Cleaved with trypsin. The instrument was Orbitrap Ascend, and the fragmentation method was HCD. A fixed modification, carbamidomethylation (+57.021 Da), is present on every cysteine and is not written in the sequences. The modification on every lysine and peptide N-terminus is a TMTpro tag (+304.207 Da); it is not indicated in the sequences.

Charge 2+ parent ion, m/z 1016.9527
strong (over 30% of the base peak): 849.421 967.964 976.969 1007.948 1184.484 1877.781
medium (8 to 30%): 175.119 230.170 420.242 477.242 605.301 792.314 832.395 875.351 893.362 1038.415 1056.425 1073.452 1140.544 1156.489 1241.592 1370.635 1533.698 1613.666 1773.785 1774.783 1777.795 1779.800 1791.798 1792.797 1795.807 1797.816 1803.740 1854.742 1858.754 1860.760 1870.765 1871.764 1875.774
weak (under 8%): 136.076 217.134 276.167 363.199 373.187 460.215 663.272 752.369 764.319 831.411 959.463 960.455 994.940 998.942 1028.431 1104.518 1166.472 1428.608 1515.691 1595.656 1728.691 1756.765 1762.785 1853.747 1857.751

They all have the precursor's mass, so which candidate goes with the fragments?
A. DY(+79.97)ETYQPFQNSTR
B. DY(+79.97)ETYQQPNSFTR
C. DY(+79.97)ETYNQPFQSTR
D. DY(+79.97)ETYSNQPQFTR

Answer: A
Matching the b and y ions to the spectrum gives 18 for A, 14 for B, 13 for C and 12 for D.

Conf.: secure
Matched peaks: y1 at 175.12 | y2 at 276.17 | y3 at 363.20 | y4 at 477.24 | y5 at 605.30 | y6 at 752.37 | y7 at 849.42 | y9 at 1140.54 | y10 at 1241.59 | y11 at 1370.64 | y12 at 1613.67 | b1 at 420.24 | b2 at 663.27 | b3 at 792.31 | b4 at 893.36 | b5 at 1056.43 | b6 at 1184.48 | b8 at 1428.61 | y4-NH3 at 460.22 | y7-H2O at 831.41 | y7-NH3 at 832.40 | y8-H2O at 959.46 | y8-NH3 at 960.46 | y12-H2O at 1595.66 | b4-H2O at 875.35 | b5-H2O at 1038.42 | b6-H2O at 1166.47 | a3 at 764.32 | a5 at 1028.43 | a6 at 1156.49 | prec-H3PO4 2+ at 967.96 | prec-H2O 2+ at 1007.95 | int. QPF at 373.19 | Imm-Y at 136.08